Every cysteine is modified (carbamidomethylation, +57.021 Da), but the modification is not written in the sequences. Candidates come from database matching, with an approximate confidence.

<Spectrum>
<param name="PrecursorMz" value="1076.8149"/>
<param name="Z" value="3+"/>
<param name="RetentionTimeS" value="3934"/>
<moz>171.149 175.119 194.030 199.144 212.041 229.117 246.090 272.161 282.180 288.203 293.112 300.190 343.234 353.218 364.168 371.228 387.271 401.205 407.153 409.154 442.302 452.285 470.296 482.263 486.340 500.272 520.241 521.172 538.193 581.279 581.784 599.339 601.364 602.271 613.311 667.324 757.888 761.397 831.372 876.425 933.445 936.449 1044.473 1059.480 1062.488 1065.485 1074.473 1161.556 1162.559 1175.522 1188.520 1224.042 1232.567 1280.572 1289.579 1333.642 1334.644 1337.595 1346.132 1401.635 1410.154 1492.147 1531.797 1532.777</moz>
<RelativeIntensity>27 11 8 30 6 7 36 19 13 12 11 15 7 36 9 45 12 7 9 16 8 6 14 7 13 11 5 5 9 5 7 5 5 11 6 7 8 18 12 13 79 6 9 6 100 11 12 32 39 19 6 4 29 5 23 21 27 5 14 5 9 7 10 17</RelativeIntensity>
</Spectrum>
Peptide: MNYELLDSNARPTATCTTN[+0.9840]GWTQTHGCK
How sure: uncertain, 40%
Close rivals: MNYELLDSN[+0.9840]ARPTATCTTNGWTQTHGCK, outside chance, 25%; MNYELLDSNARPTATCTTNGWTQTHGCK at M+1, outside chance, 10%
Assignments for the first candidate: 364.168 = y(3) | 602.271 = y(5) | 831.372 = y(7) | 1074.473 = y(9) | 1175.522 = y(21)++ | 1289.579 = y(23)++ | 1346.132 = y(24)++ | 1492.147 = y(26)++ | 246.090 = b(2) | 409.154 = b(3) | 538.193 = b(4) | 1224.042 = y(22)-H2O++ | 1280.572 = y(23)-H2O++ | 1337.595 = y(24)-NH3++ | 1401.635 = y(25)-H2O++ | 521.172 = b(4)-NH3

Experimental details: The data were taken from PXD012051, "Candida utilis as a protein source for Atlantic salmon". Biological source: Salmo salar. The sample: material: blood plasma. Protease for the digest: trypsin. Instrument used: Q Exactive.